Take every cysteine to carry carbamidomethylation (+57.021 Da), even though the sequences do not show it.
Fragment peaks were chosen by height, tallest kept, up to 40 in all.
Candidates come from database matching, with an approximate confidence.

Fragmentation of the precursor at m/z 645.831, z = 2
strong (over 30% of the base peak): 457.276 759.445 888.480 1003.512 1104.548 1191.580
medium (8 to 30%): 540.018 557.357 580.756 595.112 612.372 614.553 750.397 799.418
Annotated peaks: {"759.445": "y6", "888.480": "y7 +E", "1003.512": "y8 +D", "1104.548": "y9 +T", "1191.580": "y10 +S"}
Top hit: VSTDES(fo)DRLLK, tentative / VSTDESDRLLK(fo), doubtful
Protein: Chaperone protein ClpC1, chloroplastic (CLPC1, Q9FI56) | Taxon: Arabidopsis thaliana

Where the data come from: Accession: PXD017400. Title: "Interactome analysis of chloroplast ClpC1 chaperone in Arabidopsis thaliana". Sample: Arabidopsis thaliana. Recorded for this sample: material: rosette leaf, StrepTactin affinity eluate. The peptides result from digestion with trypsin. Measurements were performed with Q Exactive as the instrument.